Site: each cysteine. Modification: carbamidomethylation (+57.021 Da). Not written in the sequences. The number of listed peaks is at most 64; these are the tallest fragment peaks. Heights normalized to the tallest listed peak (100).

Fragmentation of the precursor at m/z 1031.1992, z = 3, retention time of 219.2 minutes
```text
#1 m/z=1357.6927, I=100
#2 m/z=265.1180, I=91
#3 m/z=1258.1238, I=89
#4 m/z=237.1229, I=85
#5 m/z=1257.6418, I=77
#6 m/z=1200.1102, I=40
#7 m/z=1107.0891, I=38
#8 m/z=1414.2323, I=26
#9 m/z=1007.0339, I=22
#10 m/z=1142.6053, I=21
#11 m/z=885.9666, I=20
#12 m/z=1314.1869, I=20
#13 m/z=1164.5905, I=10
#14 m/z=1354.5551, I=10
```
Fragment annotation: 885.9666 = y17++ | 1007.0339 = y19++ | 1107.0891 = y21++ | 1142.6053 = y22++ | 1200.1102 = y23++ | 1257.6418 = y24++ | 1314.1869 = y25++ | 1357.6927 = y26++ | 1414.2323 = y27++ | 265.1180 = b2+ | 237.1229 = a2+
Peptide: TYLSLDDASIEIGLTPNRGDCLSIAGLAR - 0.90
Modifications: only the fixed ones
Monoisotopic mass: 3090.5656 Da
Bonds covered: 9 of 28
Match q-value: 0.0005
Source protein: Phenylalanine--tRNA ligase beta subunit (pheT, Q88K22)
Species: Pseudomonas putida
Observed mass: 3090.576 Da
Order taken from the database: T1-Y2, S9-I10, E11-I12, G13-R29

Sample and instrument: The biological material was derived from Pseudomonas putida KT2440. The sample: strain: PaW85 (KT2440 isogenic); material: whole cells; genotype: wild type; medium: M9 glucose + casamino acids; time: mid-log phase. The proteins underwent trypsin digestion. Run on LTQ Orbitrap XL.